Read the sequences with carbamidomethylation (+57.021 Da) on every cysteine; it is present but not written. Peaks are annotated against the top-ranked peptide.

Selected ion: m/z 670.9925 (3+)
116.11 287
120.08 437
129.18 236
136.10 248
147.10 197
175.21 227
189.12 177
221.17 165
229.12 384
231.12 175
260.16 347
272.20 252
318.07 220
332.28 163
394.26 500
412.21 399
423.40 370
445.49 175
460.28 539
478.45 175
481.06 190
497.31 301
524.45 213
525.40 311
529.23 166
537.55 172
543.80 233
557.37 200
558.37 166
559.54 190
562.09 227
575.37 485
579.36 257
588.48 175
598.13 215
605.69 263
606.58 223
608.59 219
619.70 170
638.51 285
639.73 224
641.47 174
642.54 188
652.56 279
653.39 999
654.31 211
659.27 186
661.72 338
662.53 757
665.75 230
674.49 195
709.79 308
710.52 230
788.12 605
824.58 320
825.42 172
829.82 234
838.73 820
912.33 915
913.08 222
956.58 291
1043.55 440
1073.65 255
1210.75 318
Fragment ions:
912.33 → y18^2+
838.73 → y17^2+
788.12 → y16^2+
460.28 → y4
575.37 → y5
120.08 → immonium F
1210.75 → y12
709.79 → y14^2+
605.69 → y12^2+
1073.65 → y11
175.21 → y1
608.59 → y18^3+
557.37 → y5-H2O
674.49 → y6
559.54 → y17^3+
189.12 → b2
641.47 → y13^2+
537.55 → y11^2+
Peptide: STFTGVHAHGGPSTVDTPSR, probability 99%
Modifications: none
Theoretical neutral mass: 2009.9555 Da
Matched intensity: 34%
Bond coverage: 11 of 19
Species: Toxoplasma gondii
Observed mass: 2009.956 Da
Order taken from the database: S1-T2, G5-V6, G10-T14, T17-S19

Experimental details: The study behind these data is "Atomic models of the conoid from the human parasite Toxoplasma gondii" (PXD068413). Sample from Toxoplasma gondii. Protein digestion was performed with trypsin. MS used: Orbitrap Eclipse. MS2 resolution: low (0.5 m/z tolerance).